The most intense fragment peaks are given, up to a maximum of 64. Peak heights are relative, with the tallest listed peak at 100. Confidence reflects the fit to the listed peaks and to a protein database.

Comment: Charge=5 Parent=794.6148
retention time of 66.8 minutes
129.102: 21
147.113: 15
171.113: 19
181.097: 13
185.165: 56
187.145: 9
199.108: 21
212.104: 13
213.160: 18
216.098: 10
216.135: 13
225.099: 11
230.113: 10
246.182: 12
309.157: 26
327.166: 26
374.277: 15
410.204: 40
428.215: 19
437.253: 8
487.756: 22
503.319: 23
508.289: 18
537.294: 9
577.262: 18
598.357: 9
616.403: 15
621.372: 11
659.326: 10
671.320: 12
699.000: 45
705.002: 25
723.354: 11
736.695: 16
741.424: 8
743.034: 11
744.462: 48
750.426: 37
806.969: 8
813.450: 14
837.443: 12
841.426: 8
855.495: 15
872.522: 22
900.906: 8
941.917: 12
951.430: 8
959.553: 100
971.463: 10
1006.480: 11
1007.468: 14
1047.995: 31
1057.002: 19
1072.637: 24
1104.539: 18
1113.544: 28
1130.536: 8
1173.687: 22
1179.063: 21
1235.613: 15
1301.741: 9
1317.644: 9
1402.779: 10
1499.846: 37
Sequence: VISHAISEHVEDAGVHSGDATLMLPTQTISQGAIEKVK
Est. probability: 0.99
Formula: C171H282N48O58S; Monoisotopic mass: 3968.0313 Da; Mass error: +1.6 ppm; Bonds covered: 27 of 37; Protein: Carbamoyl-phosphate synthase [ammonia], mitochondrial (CPS1, P31327); Residues: 1187-1224; Protein's organism: Homo sapiens; Precursor neutral mass: 3968.038 Da; Order not fixed by the main ion series: V1-I2, S3-H4, S7-E8, E11-D12, A13-G14, V15-H16, S17-A20, G32-A33
What each peak is:
129.102: 21 y1-H2O
147.113: 15 y1
171.113: 19 internal PT-CO
181.097: 13 internal PT-H2O
185.165: 56 a2
187.145: 9 unassigned
199.108: 21 internal PT
212.104: 13 internal TQ-H2O
213.160: 18 b2
216.098: 10 internal SQ
216.135: 13 unassigned
225.099: 11 internal SH
230.113: 10 internal TQ
246.182: 12 y2
309.157: 26 internal PTQ-H2O
327.166: 26 internal PTQ
374.277: 15 y3
410.204: 40 unassigned
428.215: 19 internal PTQT
437.253: 8 b4
487.756: 22 b9 2+
503.319: 23 y4
508.289: 18 b5
537.294: 9 b10 2+
577.262: 18 unassigned
598.357: 9 unassigned
616.403: 15 y5
621.372: 11 b6
659.326: 10 b12 2+
671.320: 12 b20 3+
699.000: 45 unassigned
705.002: 25 b21 3+
723.354: 11 b14 2+
736.695: 16 unassigned
741.424: 8 y14-H2O 2+
743.034: 11 unassigned
744.462: 48 y7
750.426: 37 y14 2+
806.969: 8 y15 2+
813.450: 14 unassigned
837.443: 12 b8
841.426: 8 b16 2+
855.495: 15 y8-NH3
872.522: 22 y8
900.906: 8 unassigned
941.917: 12 unassigned
951.430: 8 unassigned
959.553: 100 y9
971.463: 10 unassigned
1006.480: 11 b20 2+
1007.468: 14 unassigned
1047.995: 31 b21-H2O 2+
1057.002: 19 b21 2+
1072.637: 24 y10
1104.539: 18 b22-H2O 2+
1113.544: 28 b22 2+
1130.536: 8 unassigned
1173.687: 22 y11
1179.063: 21 b23 2+
1235.613: 15 b24 2+
1301.741: 9 y12
1317.644: 9 b12
1402.779: 10 y13
1499.846: 37 y14

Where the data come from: The sample comes from Homo sapiens. Recorded for this sample: clinical group: histologically normal; time: fetal; material: liver; extract: basic reversed-phase peptide fractionation; method: basic reversed-phase fractionation, LTQ Orbitrap Elite; fraction: 19. The protein sample was treated with trypsin for digestion. The experiment used HCD for fragmentation.